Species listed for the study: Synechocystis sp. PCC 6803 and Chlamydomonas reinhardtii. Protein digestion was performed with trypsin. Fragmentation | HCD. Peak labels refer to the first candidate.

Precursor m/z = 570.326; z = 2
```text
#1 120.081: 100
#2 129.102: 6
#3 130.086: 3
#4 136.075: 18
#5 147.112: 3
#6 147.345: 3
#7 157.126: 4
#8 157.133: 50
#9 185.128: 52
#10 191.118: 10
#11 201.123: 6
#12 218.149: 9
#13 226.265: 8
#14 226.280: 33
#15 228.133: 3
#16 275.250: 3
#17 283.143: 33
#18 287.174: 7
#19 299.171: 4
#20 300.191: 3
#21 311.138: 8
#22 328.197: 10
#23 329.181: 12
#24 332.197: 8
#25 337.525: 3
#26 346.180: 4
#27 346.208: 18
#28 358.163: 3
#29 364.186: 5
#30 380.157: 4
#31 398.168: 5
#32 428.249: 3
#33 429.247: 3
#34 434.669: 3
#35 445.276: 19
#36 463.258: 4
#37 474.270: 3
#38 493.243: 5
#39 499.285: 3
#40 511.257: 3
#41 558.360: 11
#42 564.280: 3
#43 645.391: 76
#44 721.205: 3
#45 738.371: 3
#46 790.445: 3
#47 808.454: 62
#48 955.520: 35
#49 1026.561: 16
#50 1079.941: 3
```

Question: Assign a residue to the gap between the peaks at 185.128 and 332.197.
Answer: That is a gap of 147.069, so it matches phenylalanine (F) (residue mass 147.068).

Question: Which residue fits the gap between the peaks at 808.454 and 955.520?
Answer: Taking the difference yields 147.066, in agreement with phenylalanine (F), residue mass 147.068.

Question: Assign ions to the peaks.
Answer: 120.081 imm F, 129.102 y1-H2O, 130.086 y1-NH3, 136.075 imm Y, 147.112 y1, 157.133 a2, 185.128 b2, 201.123 y2-NH3, 218.149 y2, 228.133 VQ internal, 283.143 FY-CO internal, 299.171 VQA internal, 300.191 SLV internal, 311.138 FY internal, 328.197 y3-H2O, 329.181 y3-NH3, 332.197 b3, 346.208 y3, 364.186 YSL internal, 380.157 FYS-H2O internal, 398.168 FYS internal, 428.249 y4-NH3, 445.276 y4, 511.257 FYSL internal, 558.360 y5, 564.280 b5-H2O, 645.391 y6, 790.445 y7-H2O, 808.454 y7, 955.520 y8, 1026.561 y9

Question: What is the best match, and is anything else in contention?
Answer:
  LAFYSLVQAK (high)

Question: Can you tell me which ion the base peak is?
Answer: The peak at m/z 120.081 is imm F: the immonium ion of phenylalanine.

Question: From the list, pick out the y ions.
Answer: y1, y2, y3, y4, y5, y6, y7, y8 and y9.

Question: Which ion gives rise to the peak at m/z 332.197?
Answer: m/z 332.197 is identified as b3, representing the first 3 residues (LAF), charge 1+.